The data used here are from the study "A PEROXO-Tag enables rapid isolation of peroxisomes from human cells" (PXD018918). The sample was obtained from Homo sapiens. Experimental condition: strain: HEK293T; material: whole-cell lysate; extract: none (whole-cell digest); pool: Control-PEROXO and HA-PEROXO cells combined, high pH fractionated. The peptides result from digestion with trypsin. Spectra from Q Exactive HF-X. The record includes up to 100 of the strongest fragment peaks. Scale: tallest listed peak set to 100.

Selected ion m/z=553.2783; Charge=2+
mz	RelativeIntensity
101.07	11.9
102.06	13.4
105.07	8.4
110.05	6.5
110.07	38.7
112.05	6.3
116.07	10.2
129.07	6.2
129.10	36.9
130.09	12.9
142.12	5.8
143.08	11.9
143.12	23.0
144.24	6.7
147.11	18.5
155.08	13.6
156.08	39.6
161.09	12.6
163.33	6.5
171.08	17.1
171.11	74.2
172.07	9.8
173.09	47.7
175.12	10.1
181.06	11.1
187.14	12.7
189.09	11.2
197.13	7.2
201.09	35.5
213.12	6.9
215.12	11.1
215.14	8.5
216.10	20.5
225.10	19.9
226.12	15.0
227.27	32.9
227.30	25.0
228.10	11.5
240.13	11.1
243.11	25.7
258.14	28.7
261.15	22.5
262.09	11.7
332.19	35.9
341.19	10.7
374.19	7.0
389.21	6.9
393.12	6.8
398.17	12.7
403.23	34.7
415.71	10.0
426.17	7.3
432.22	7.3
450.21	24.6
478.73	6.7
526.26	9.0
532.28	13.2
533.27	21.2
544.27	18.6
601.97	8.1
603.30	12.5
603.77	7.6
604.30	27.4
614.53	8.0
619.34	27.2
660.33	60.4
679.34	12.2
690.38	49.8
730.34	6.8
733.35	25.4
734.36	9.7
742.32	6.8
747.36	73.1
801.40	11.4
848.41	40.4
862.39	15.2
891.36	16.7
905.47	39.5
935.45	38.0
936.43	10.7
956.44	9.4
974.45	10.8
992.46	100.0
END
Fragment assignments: 101.07 int(GA-CO); 102.06 immonium E; 129.07 int(GA); 129.10 y1-H2O; 130.09 y1-NH3; 143.08 int(AA); 143.12 a2; 147.11 y1; 161.09 int(ST-CO); 171.08 int(ST-H2O); 171.11 b2; 173.09 int(AE-CO); 189.09 int(ST); 201.09 int(AE); 216.10 int(SGA); 240.13 b3-H2O; 258.14 b3; 261.15 y2; 332.19 y3; 341.19 b4-H2O; 374.19 y8²⁺; 403.23 y4; 415.71 y9-H2O²⁺; 532.28 y5; 544.27 precursor-H2O²⁺; 603.30 y6; 660.33 y7; 730.34 y8-NH3; 747.36 y8; 848.41 y9; 935.45 y10; 974.45 y11-H2O; 992.46 y11
Putative IDs: {"IGSTSGAEAANK": "secure"}
Molecular formula: C44H76N14O19 | Error: +0.8 ppm | Cleavages seen: 11 of 11 | From protein: Dual E2 ubiquitin-conjugating enzyme/E3 ubiquitin-protein ligase BIRC6 (BIRC6, Q9NR09) | Taxon: Homo sapiens | Observed mass: 1104.542 Da | Stretches of unproven order: none